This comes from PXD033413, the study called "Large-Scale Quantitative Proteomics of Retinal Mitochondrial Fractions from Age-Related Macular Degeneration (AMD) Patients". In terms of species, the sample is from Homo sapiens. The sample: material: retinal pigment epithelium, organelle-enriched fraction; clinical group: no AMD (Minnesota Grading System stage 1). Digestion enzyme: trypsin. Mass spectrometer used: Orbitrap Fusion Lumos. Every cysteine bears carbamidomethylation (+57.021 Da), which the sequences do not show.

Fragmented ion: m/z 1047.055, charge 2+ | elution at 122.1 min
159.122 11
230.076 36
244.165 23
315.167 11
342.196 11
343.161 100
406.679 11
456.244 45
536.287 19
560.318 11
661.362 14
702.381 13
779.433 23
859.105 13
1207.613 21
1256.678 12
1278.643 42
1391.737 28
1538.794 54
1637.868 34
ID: NDLIVFLADQNAPYFKPK (0.99)
Modifications: none
Formula: C99H149N23O27
Monoisotopic mass: 2092.0993 Da
Matched intensity: 80%
Bond coverage: 8 of 17
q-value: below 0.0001
Organism: Homo sapiens
Neutral mass: 2092.095 Da
Peak annotations: 244.17: y(2), 1207.61: y(10), 1278.64: y(11), 1391.74: y(12), 1538.79: y(13), 1637.87: y(14), 230.08: b(2), 343.16: b(3), 456.24: b(4), 702.38: b(6), 315.17: a(3), 536.29: int. PYFK